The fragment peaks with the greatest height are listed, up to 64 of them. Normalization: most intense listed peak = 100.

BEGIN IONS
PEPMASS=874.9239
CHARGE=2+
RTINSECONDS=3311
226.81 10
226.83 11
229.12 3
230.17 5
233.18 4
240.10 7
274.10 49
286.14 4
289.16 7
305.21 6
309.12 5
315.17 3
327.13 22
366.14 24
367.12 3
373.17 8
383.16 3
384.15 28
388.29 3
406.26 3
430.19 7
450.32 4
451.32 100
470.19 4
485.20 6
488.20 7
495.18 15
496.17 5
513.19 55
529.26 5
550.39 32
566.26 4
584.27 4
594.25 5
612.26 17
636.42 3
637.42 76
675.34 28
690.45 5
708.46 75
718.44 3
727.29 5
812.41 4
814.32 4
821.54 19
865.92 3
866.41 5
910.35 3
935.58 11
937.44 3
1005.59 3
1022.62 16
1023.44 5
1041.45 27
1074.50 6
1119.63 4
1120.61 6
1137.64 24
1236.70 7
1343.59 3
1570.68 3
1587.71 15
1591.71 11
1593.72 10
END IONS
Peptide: [TMTpro]-TYNEFDGSLENR (fairly confident, 90%)
Mods: a TMTpro tag on the N-terminus; Molecular formula: C69[13C]7H114N18[15N]2O27; Theoretical neutral mass: 1747.8338 Da; Intensity explained: 8%; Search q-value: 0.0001; Observed mass: 1747.833 Da
Fragment matches: 289.16: y2 | 305.21: tag ion | 406.26: b1 | 675.34: y6 | 812.41: b4 | 865.92: p-H2O++ | 866.41: p-NH3++ | 937.44: y8 | 1074.50: b6 | 1343.59: y11

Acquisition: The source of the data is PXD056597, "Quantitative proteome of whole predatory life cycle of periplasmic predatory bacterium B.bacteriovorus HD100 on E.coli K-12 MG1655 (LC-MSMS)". Taxonomy: Bdellovibrio bacteriovorus HD100. Sample conditions: strain: HD100 and K-12 MG1655; material: cell pellet; genotype: wild type; medium: Ca/HEPES buffer. Protease for the digest: trypsin. Acquired on Orbitrap Fusion Lumos.